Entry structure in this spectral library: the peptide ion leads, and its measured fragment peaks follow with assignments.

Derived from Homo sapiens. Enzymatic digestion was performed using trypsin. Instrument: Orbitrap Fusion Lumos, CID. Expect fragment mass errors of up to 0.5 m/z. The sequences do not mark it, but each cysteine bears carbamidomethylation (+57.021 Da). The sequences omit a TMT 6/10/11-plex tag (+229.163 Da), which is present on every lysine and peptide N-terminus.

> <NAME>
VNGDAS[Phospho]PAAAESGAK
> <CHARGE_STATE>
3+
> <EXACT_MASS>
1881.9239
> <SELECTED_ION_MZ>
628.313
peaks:
230.2 = 38; 270.1 = 35; 288.1 = 44; 371.8 = 42; 376.3 = 781 y(1); 377.2 = 50 y(1) 13C; 387.3 = 117; 396.3 = 80 y(6)^2;
412.8 = 35; 422.7 = 34 y(7)-18^2; 426.8 = 114 b(7)-98^2; 431.8 = 56 y(7)^2; 447.3 = 504 y(2); 448.4 = 59 y(2) 13C; 462.2 = 96 b(8)-98^2; 473.3 = 44;
486.3 = 42 y(3)-18; 497.8 = 466 b(9)-98^2; 499.3 = 62; 504.3 = 788 y(3); 505.5 = 98 y(3) 13C; 506.8 = 40 y(9)-18^2; 511.2 = 294 b(8)^2; 515.9 = 77 y(9)^2;
530.3 = 86; 533.3 = 218 b(10)-98^2; 538.1 = 42; 546.8 = 699 b(9)^2; 570.4 = 55; 573.3 = 97 y(4)-18 or b(10)-18^2; 579.4 = 768; 582.3 = 666 b(10)^2;
583.6 = 173; 588.3 = 43; 589.4 = 52; 591.3 = 214 y(4); 603.8 = 86; 610.2 = 56; 611.9 = 80; 616.3 = 177;
619.3 = 148; 632.4 = 59; 637.8 = 40 b(11)-18^2; 641.4 = 169 b(12)-98^2; 646.8 = 485 b(11)^2; 660.7 = 309; 669.9 = 55 b(13)-98^2; 681.3 = 224 b(12)-18^2;
686.3 = 38 b(5); 690.3 = 465 b(12)^2; 696.4 = 35; 702.3 = 90 y(5)-18; 705.2 = 184 b(14)-98^2; 709.7 = 636 b(13)-18^2; 718.9 = 226 b(13)^2; 720.3 = 209 y(5);
754.4 = 999 b(14)^2; 773.3 = 70; 791.3 = 140 y(6); 853.2 = 63; 994.5 = 36 b(9)-98; 1021.3 = 120; 1092.5 = 395 b(9); 1163.6 = 102 b(10)
P(correct): 99%

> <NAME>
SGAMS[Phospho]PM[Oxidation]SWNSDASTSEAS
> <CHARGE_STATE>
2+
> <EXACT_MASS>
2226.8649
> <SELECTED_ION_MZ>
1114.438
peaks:
476.0 = 21; 576.2 = 55 b(4); 581.1 = 21 y(6); 600.4 = 23; 645.3 = 54 b(5)-98; 728.2 = 22; 749.2 = 36 y(8)-18; 775.3 = 30;
785.4 = 43; 800.4 = 43; 824.3 = 41; 846.1 = 22; 854.2 = 26 y(9); 860.2 = 25; 863.3 = 34; 869.3 = 41;
898.4 = 40; 900.3 = 21; 909.2 = 33; 919.6 = 23; 943.8 = 42; 950.2 = 21 y(10)-18; 968.2 = 159 y(10); 969.6 = 23;
977.3 = 29; 987.3 = 41 b(7); 995.1 = 23; 998.4 = 27; 999.5 = 35; 1004.0 = 36; 1007.7 = 22; 1008.4 = 52;
1012.9 = 124; 1016.5 = 999; 1018.1 = 22; 1026.4 = 26; 1027.5 = 128; 1043.5 = 31; 1047.2 = 38; 1049.1 = 32;
1052.9 = 81; 1078.2 = 23; 1081.7 = 82; 1082.7 = 32; 1085.0 = 50; 1086.5 = 63; 1087.8 = 32; 1089.7 = 22;
1093.8 = 22; 1096.4 = 118; 1097.3 = 26; 1154.3 = 25 y(11); 1241.3 = 23 y(12); 1242.3 = 107 b(9)-18; 1260.5 = 77 b(9); 1266.5 = 35;
1374.5 = 53 b(10); 1485.5 = 36 y(14); 1576.6 = 44 b(12); 1647.6 = 140 b(13); 1652.6 = 30 y(15); 1716.6 = 23 b(14)-18; 1734.7 = 57 b(14); 1835.6 = 26 b(15)
P(correct): 98%

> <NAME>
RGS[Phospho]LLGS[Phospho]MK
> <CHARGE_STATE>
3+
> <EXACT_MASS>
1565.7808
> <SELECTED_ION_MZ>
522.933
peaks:
230.2 = 15; 256.8 = 39 b(3)-98^2; 299.4 = 23; 305.9 = 20 b(3)^2; 313.5 = 150 b(4)-98^2; 356.1 = 13; 362.7 = 21; 370.0 = 28 b(5)-98^2;
372.0 = 26; 376.4 = 42 y(1); 386.2 = 15; 398.7 = 54; 405.0 = 91; 407.6 = 11; 413.1 = 16; 419.0 = 123 b(5)^2;
424.3 = 11; 433.1 = 20; 446.6 = 13; 447.5 = 117 b(6)^2; 448.5 = 10; 452.0 = 112; 457.2 = 38; 457.9 = 999;
459.1 = 32; 463.8 = 89; 474.3 = 24; 478.9 = 24; 480.3 = 14; 482.0 = 78 b(7)-98^2; 484.4 = 59; 496.5 = 22;
498.8 = 23; 505.2 = 37; 506.2 = 10; 507.3 = 53 y(2); 508.3 = 11 y(2) 13C; 509.2 = 15; 514.4 = 47; 547.3 = 22 b(8)-98^2;
548.0 = 17; 576.3 = 47 y(3)-98; 577.3 = 21 y(3)-98 13C; 607.7 = 10; 633.3 = 82 y(4)-98; 634.4 = 39 y(4)-98 13C; 645.3 = 12; 656.2 = 14;
727.4 = 11; 731.2 = 14; 746.4 = 21 y(5)-98; 747.4 = 12 y(5)-98 13C; 1019.2 = 104
P(correct): 99%

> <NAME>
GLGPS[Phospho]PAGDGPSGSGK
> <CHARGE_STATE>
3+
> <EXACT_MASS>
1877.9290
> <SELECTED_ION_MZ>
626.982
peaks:
372.4 = 62; 376.3 = 50 y(1); 381.3 = 75; 400.7 = 105; 409.7 = 77; 418.7 = 45; 433.3 = 137 y(2); 457.3 = 28 b(3);
458.3 = 23; 473.3 = 108; 482.3 = 35; 486.9 = 65; 495.9 = 85 y(9)^2; 510.8 = 49; 516.6 = 23; 520.4 = 73 y(3);
545.2 = 23; 548.4 = 77; 559.5 = 91 b(11)-98^2 or y(4)-18; 561.9 = 34; 569.1 = 54; 570.8 = 43; 577.1 = 63; 577.9 = 999;
578.9 = 28; 579.8 = 81 y(11)^2; 582.4 = 293; 584.7 = 31; 586.9 = 49; 588.4 = 39; 600.4 = 35; 602.5 = 105;
604.1 = 61; 607.3 = 51; 609.0 = 78; 610.6 = 51; 612.1 = 22; 613.2 = 34; 615.1 = 372; 616.7 = 22;
618.0 = 141; 642.8 = 40; 646.2 = 40; 651.7 = 39; 653.3 = 26; 664.3 = 26 y(5); 665.9 = 57; 671.5 = 48;
674.9 = 29; 682.5 = 41; 685.5 = 57; 714.9 = 49; 723.8 = 38; 740.3 = 24; 743.4 = 26; 749.5 = 33;
761.3 = 33; 768.3 = 36; 821.7 = 211; 889.4 = 72 b(7); 963.4 = 24 b(9)-98; 1020.7 = 25; 1061.6 = 76; 1118.5 = 36 b(10)
P(correct): 99%